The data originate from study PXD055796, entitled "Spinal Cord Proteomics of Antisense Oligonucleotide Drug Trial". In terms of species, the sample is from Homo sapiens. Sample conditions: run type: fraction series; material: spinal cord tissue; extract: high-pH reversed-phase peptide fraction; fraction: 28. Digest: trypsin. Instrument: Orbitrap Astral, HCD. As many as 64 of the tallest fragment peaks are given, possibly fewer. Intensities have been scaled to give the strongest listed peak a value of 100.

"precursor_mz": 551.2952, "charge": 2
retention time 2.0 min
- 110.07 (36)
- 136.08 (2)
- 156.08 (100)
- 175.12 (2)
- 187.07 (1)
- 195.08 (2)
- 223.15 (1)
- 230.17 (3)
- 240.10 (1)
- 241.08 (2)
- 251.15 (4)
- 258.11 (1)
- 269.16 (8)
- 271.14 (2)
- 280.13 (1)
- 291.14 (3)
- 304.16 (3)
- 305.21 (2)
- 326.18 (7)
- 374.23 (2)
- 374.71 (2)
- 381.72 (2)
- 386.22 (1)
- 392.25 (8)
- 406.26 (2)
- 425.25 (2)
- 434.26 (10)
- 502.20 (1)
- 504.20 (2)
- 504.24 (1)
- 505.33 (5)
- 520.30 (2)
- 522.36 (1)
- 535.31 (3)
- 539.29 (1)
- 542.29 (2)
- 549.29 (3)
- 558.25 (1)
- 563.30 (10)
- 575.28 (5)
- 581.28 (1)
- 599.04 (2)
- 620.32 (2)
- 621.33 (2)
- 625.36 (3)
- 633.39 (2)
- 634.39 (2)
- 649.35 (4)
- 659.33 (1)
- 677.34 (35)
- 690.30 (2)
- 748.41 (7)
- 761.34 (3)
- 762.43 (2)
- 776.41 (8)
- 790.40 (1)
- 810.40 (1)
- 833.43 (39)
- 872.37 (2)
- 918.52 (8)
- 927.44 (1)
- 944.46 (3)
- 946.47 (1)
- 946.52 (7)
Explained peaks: 156.08 y1; 833.43 b5; 110.07 imm(H); 677.34 b3; 434.26 b1; 563.30 b2; 776.41 b4; 918.52 a6; 269.16 y2; 748.41 a4; 326.18 y3; 946.52 b6; 649.35 a3; 251.15 y2-H2O; 535.31 a2; 542.29 prec-H2O++; 406.26 a1; 425.25 y4; 305.21 cleaved tag; 271.14 internal NVG; 659.33 b3-H2O; 539.29 y5
Match: [TMTpro]-EENVGLH (confidence 98%)
Mods: a TMTpro tag on the N-terminus
Elemental formula: C41[13C]7H77N11[15N]2O16
Error: -2.6 ppm
Share of listed intensity explained: 77%
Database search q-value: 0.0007
Peptide ends: one end was not made by the enzyme
Order not fixed by the main ion series: none